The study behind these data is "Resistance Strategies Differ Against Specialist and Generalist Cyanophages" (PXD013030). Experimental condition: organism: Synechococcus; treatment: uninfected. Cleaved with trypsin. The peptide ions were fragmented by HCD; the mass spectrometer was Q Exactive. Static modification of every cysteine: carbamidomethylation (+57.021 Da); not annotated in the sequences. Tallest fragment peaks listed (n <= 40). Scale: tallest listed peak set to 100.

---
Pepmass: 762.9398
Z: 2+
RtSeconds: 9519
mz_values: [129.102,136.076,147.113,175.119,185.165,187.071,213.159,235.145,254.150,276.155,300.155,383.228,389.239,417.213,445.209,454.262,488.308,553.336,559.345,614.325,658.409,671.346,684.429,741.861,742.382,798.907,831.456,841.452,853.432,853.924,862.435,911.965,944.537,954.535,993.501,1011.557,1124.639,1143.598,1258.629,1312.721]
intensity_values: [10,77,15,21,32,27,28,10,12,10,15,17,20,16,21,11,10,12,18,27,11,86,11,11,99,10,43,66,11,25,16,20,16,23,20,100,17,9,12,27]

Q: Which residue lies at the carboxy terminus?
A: R (arginine).

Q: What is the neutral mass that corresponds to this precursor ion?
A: It is 1523.865 Da, since (m/z − 1.00728) × 2 gives that value.

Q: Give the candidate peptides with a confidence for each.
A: LVSTLGLVAGPGGIDR
Conf.: confident

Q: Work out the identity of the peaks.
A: 175.119: y1+; 185.165: a2+; 213.159: b2+; 383.228: b4-H2O+; 553.336: b6-H2O+; 614.325: y6+; 671.346: y7+; 684.429: b7+; 742.382: y8+; 841.452: y9+; 954.535: y10+; 1011.557: y11+; 1124.639: y12+; 1312.721: y14+